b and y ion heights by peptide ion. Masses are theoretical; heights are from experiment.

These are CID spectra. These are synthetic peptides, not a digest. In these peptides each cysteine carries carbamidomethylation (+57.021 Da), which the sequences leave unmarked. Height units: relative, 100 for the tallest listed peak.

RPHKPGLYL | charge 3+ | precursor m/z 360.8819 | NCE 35
[
132.102 / 6% [y1]
254.161 / 54% [b2]
260.161 / 4% [b4++]
295.165 / 3% [y2]
345.713 / 14% [y6++]
391.220 / 3% [b3]
393.740 / 6% [b7++]
414.242 / 100% [y7++]
475.272 / 23% [b8++]
562.324 / 5% [y5]
690.419 / 1% [y6]
]

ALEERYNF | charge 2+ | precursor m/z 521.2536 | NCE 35
[
166.086 / 12% [y1]
185.128 / 19% [b2]
280.129 / 9% [y2]
314.171 / 6% [b3]
429.193 / 24% [y6++]
438.714 / 28% [b7++]
443.193 / 15% [y3]
485.735 / 8% [y7++]
599.294 / 25% [y4]
728.336 / 34% [y5]
762.378 / 22% [b6]
857.379 / 100% [y6]
876.421 / 46% [b7]
]

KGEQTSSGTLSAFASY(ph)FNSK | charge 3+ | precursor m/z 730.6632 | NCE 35
[
234.145 / 3% [y2]
315.166 / 2% [b3]
348.188 / 4% [y3]
359.672 / 2% [b7++]
369.647 / 2% [y5++]
388.183 / 1% [b8++]
413.163 / 2% [y6++]
438.707 / 2% [b9++]
443.225 / 6% [b4]
448.681 / 6% [y7++]
495.256 / 31% [y4]
522.215 / 12% [y8++]
538.765 / 9% [b11++]
544.273 / 6% [b5]
557.734 / 9% [y9++]
574.283 / 20% [b12++]
601.250 / 14% [y10++]
631.305 / 10% [b6]
647.817 / 70% [b13++]
657.792 / 11% [y11++]
683.336 / 100% [b14++]
708.316 / 22% [y12++]
718.337 / 58% [b7]
738.286 / 28% [y5]
775.358 / 3% [b8]
780.343 / 2% [y14++]
823.859 / 3% [y15++]
825.318 / 90% [y6]
848.367 / 21% [b16++]
874.382 / 13% [y16++]
876.406 / 10% [b9]
896.355 / 59% [y7]
921.901 / 5% [b17++]
938.412 / 4% [y17++]
978.922 / 22% [b18++]
989.490 / 16% [b10]
1002.933 / 6% [y18++]
1022.438 / 23% [b19++]
1031.444 / 4% [y19++]
1043.423 / 36% [y8]
1076.522 / 7% [b11]
1114.460 / 6% [y9]
1147.559 / 20% [b12]
1201.493 / 4% [y10]
1294.627 / 4% [b13]
1314.577 / 3% [y11]
]

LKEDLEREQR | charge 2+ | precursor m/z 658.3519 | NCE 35
[
242.186 / 12% [b2]
303.178 / 59% [y2]
371.229 / 10% [b3]
415.728 / 92% [y6++]
432.220 / 37% [y3]
442.745 / 7% [b7++]
473.241 / 100% [y7++]
486.256 / 41% [b4]
537.762 / 24% [y8++]
571.296 / 25% [b9++]
588.321 / 75% [y4]
599.340 / 8% [b5]
601.810 / 8% [y9++]
717.364 / 7% [y5]
728.383 / 29% [b6]
830.448 / 54% [y6]
884.484 / 24% [b7]
945.475 / 8% [y7]
1013.526 / 80% [b8]
1074.517 / 2% [y8]
1141.585 / 34% [b9]
]

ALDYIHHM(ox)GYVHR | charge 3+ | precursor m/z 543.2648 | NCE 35
[
156.593 / 2% [y2++]
175.119 / 1% [y1]
185.128 / 3% [b2]
300.155 / 3% [b3]
312.178 / 1% [y2]
389.687 / 2% [y6++]
411.246 / 2% [y3]
425.714 / 1% [b7++]
458.216 / 9% [y7++]
463.219 / 3% [b4]
499.232 / 4% [b8++]
526.746 / 13% [y8++]
527.742 / 5% [b9++]
583.288 / 8% [y9++]
631.331 / 2% [y5]
664.819 / 16% [y10++]
713.362 / 9% [b6]
722.333 / 100% [y11++]
727.338 / 4% [b12++]
778.366 / 3% [y6]
850.421 / 1% [b7]
]

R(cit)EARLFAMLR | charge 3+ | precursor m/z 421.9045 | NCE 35
[
175.119 / 15% [y1]
210.125 / 3% [y3++]
245.644 / 16% [y4++]
257.640 / 21% [b4++]
288.203 / 16% [y2]
314.182 / 35% [b5++]
319.178 / 60% [y5++]
358.172 / 2% [b3]
375.720 / 17% [y6++]
387.716 / 45% [b6++]
488.755 / 5% [b8++]
489.289 / 3% [y8++]
490.281 / 100% [y4]
514.273 / 36% [b4]
545.297 / 3% [b9++]
627.357 / 46% [b5]
637.349 / 55% [y5]
750.433 / 8% [y6]
774.426 / 4% [b6]
845.463 / 1% [b7]
]

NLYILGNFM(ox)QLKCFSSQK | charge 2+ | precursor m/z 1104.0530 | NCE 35
[
362.203 / 8% [y3]
391.198 / 51% [b3]
449.235 / 11% [y4]
504.282 / 40% [b4]
563.290 / 3% [y9++]
596.304 / 26% [y5]
617.366 / 17% [b5]
636.807 / 3% [y10++]
674.387 / 10% [b6]
710.342 / 6% [y11++]
726.389 / 4% [b12++]
756.334 / 82% [y6]
767.363 / 11% [y12++]
788.430 / 7% [b7]
795.874 / 8% [y13++]
806.405 / 8% [b13++]
852.416 / 31% [y14++]
879.939 / 4% [b14++]
884.429 / 86% [y7]
908.958 / 39% [y15++]
923.455 / 4% [b15++]
935.499 / 14% [b8]
966.971 / 7% [b16++]
990.490 / 56% [y16++]
997.514 / 42% [y8]
1031.000 / 10% [b17++]
1047.031 / 11% [y17++]
1082.534 / 40% [b9]
1125.572 / 22% [y9]
1210.593 / 11% [b10]
1272.608 / 28% [y10]
1323.677 / 29% [b11]
1419.676 / 21% [y11]
1451.771 / 15% [b12]
1533.719 / 21% [y12]
1590.740 / 100% [y13]
1611.802 / 14% [b13]
1703.824 / 42% [y14]
1758.871 / 8% [b14]
1816.908 / 11% [y15]
1845.903 / 10% [b15]
1932.935 / 4% [b16]
]